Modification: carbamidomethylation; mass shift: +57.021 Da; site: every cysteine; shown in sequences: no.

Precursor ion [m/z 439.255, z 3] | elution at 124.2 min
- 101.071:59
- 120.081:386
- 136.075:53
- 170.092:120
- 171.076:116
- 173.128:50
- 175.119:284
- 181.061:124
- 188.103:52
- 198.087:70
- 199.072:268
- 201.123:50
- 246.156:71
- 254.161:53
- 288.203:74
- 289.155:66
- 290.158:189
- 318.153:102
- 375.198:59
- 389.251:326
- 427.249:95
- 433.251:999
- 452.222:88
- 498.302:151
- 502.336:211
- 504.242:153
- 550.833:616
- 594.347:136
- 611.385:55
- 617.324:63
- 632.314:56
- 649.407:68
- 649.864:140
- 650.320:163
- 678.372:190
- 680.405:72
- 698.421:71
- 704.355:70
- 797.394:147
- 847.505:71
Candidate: QSPRPTFLTLR
Posterior probability: 99%
Close rivals: none close
Explained intensity: 66%
Backbone bonds with an ion: 8 of 10
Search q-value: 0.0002
Neutral mass: 1314.743 Da
Residues whose order the peaks leave open: P3-R4, P5-T6
Fragment assignments: 433.251: precursor-H2O+++ | 550.833: y9++ | 120.081: immonium F | 389.251: y3 | 175.119: y1 | 199.072: b2-NH3 | 502.336: y4 | 650.320: b6-NH3 | 797.394: b7-NH3 | 594.347: y10++ | 452.222: b4-NH3 | 288.203: y2 | 847.505: y7 | 198.087: b2-H2O | 649.407: y5 | 101.071: a1 | 254.161: int PR | 188.103: a2
Further peaks fit a co-eluting peptide: RVLELSLEEAR/3 at m/z 438.92, with 246.156: y2 | 375.198: y3 | 498.302: b4 | 504.242: y4 | 611.385: b5 | 617.324: y5 | 698.421: b6 | 704.355: y6

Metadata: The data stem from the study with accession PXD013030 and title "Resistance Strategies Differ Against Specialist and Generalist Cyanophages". Experimental condition: organism: Synechococcus; treatment: cyanophage infection. Digestion: trypsin. MS instrument: Q Exactive | fragmentation: HCD.